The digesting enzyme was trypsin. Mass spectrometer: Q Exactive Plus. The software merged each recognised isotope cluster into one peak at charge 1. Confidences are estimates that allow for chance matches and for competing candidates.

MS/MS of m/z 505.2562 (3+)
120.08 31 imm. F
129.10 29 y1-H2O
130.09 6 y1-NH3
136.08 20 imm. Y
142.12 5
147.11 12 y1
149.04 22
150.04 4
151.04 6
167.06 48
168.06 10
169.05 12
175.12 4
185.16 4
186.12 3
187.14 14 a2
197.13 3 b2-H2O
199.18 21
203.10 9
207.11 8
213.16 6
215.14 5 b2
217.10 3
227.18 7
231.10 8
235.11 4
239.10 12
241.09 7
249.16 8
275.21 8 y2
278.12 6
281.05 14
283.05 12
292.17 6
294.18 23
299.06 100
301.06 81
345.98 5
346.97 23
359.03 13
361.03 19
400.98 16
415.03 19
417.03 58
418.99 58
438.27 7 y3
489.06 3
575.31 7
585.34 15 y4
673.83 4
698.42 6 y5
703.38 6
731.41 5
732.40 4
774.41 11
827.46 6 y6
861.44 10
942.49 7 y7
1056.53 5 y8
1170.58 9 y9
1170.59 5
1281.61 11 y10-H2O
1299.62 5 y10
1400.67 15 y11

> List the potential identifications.
#1 ITENNDEIFYKK, high, 99%

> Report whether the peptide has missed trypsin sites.
Yes; the enzyme missed 1, after K11.

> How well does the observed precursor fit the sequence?
Calculated m/z 505.2560 implies an error of +0.5 ppm.

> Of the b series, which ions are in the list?
b2.